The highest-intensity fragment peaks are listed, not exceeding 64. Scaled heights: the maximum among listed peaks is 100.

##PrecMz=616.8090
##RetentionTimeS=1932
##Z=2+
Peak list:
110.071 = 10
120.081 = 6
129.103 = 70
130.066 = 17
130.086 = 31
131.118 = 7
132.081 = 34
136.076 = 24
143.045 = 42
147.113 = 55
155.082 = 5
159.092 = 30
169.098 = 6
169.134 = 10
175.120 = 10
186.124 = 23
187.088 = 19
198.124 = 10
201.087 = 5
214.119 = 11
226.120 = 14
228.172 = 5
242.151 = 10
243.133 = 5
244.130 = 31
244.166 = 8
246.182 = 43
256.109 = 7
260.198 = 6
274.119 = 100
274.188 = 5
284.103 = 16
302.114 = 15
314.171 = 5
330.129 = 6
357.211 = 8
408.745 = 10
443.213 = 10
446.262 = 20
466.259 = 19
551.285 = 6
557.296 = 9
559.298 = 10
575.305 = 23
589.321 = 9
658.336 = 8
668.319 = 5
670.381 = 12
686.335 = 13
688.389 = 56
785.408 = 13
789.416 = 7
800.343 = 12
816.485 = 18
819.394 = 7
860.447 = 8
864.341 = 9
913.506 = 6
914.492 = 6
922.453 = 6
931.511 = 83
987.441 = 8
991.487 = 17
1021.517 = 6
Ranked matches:
  DWDKLEAEVK (prob. 99%)
Monoisotopic mass: 1231.6085 Da
Mass error: -4.1 ppm
Share of listed intensity explained: 64%
Precursor neutral mass: 1231.603 Da
Order not fixed by the main ion series: A7-E8
Fragment ions: 147.113 (y1); 246.182 (y2); 446.262 (y4); 575.305 (y5); 688.389 (y6); 816.485 (y7); 408.745 (y7 2+); 931.511 (y8); 466.259 (y8 2+); 559.298 (y9 2+); 302.114 (b2); 987.441 (b8); 129.103 (y1-H2O); 130.086 (y1-NH3); 228.172 (y2-H2O); 357.211 (y3-H2O); 557.296 (y5-H2O); 670.381 (y6-H2O); 913.506 (y8-H2O); 914.492 (y8-NH3); 284.103 (b2-H2O); 274.119 (a2); 201.087 (internal EA); 243.133 (internal LE); 244.130 (internal DK); 314.171 (internal LEA); 330.129 (internal EAE); 443.213 (internal LEAE); 159.092 (W immonium)

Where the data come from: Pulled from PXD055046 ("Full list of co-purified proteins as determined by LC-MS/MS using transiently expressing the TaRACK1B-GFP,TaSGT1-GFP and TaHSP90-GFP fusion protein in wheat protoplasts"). Sample origin: Triticum aestivum. Sample details: material: protoplasts; genotype: transient expression of TaSGT1-GFP; treatment: bait TaSGT1-GFP; time: 16 h after transfection; extract: immunoprecipitation eluate. Proteins were digested with trypsin. The fragments were produced by HCD.